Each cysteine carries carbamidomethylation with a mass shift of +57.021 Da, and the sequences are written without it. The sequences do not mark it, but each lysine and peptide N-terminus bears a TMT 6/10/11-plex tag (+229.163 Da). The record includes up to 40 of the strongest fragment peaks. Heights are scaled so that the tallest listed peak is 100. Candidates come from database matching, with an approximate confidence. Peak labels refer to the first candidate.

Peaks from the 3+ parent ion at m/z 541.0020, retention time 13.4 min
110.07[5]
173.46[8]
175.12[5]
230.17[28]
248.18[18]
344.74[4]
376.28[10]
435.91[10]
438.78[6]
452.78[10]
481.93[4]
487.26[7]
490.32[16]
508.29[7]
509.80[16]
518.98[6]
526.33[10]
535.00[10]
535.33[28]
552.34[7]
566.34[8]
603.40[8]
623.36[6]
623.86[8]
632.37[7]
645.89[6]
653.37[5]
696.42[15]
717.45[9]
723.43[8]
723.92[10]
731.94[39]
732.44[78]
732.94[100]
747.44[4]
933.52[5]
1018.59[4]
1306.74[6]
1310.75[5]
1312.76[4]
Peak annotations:
376.28  y(1)
490.32  y(2)
603.40  y(3)
717.45  y(4)
933.52  y(6)
645.89  y(7)^2+
344.74  b(2)^2+
452.78  b(4)^2+
1018.59  b(5)
509.80  b(5)^2+
566.34  b(6)^2+
623.36  b(7)^2+
535.00  prec-H2O^3+
535.33  prec-NH3^3+
230.17  intact tag
623.86  b(7)^2+ isotope
Rank 1: TKSENINK
Match confidence: very high
Mods: only the fixed ones
Chemical formula: C62[13C]12H128N15[15N]3O21
Mass error: +1.6 ppm
Bond coverage: 6 of 7
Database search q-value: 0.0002
Protein match: Dynein axonemal heavy chain 17 (DNAH17, Q9UFH2)
Protein positions: 82-89
Neutral mass: 1619.984 Da
Residues whose order the peaks leave open: S3-E4

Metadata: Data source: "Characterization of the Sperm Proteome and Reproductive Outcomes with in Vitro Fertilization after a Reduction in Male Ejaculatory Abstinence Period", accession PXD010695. This one is from Homo sapiens. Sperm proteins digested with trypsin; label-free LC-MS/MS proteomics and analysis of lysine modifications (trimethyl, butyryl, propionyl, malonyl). Conditions of this sample: material: sperm from semen; clinical group: normal. enzyme=trypsin. The fragmentation method was HCD, and the measurements were made on Orbitrap Fusion.